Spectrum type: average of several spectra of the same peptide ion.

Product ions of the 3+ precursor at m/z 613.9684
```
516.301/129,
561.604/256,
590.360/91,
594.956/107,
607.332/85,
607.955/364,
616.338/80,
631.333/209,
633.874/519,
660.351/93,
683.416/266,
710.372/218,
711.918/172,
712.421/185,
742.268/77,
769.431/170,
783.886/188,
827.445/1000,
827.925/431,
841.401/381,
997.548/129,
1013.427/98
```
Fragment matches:
- y4, 516.30
- y16+++, 594.96
- y11-H2O++, 607.33
- parent-H2O+++, 607.96
- y11++, 616.34
- y5, 631.33
- y13++, 710.37
- y14++, 783.89
- y7, 827.45
- y15++, 841.40
- y9, 997.55
- b10, 1013.43
Match: GTDM[Oxidation]TSPHGIPVDLLDR
Est. probability: 99%
PTMs: oxidation on M4 | Calculated mass: 1838.8833 Da | Intensity explained: 57%

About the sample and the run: The sample is from Zea mays. The fragmentation method was CID.